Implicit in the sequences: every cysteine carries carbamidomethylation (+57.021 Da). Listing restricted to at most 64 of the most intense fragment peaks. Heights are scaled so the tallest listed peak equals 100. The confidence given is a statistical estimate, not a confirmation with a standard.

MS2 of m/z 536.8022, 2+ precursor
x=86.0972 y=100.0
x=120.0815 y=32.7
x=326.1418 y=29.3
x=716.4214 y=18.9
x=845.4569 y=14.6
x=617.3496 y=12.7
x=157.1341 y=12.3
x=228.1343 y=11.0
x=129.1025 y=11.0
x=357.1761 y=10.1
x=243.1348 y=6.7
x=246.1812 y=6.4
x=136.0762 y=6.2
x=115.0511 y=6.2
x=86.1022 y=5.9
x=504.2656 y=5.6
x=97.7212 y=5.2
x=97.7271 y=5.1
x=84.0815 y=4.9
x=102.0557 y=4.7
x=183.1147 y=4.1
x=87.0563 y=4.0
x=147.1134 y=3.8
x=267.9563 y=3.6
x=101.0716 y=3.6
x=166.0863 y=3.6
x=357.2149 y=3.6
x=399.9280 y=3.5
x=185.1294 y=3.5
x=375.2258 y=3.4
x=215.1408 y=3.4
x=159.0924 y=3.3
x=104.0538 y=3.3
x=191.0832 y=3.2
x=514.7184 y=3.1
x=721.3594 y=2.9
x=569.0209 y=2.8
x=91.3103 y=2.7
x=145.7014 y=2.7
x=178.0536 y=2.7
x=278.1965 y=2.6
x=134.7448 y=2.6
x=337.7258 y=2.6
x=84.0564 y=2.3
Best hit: [Carbamyl]-ALEVLEEVK
Probability: 0.85
Other possibilities: none of these (confidence 0.15)
Share of listed intensity explained: 60%; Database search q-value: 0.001; Neutral mass: 1071.590 Da; Order not fixed by the main ion series: none
Fragment assignments:
147.1134: y(1)
246.1812: y(2)
375.2258: y(3)
504.2656: y(4)
617.3496: y(5)
716.4214: y(6)
845.4569: y(7)
115.0511: b(1)
228.1343: b(2)
357.1761: b(3)
129.1025: y(1)-H2O
357.2149: y(3)-H2O
87.0563: a(1)
215.1408: int. LE-CO
243.1348: int. LE
84.0815: imm K-NH3
86.0972: imm L/I
102.0557: imm E

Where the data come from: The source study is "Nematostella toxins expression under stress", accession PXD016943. The material is from Nematostella vectensis. Protease for the digest: trypsin. Acquisition details: instrument Q Exactive, fragmentation HCD.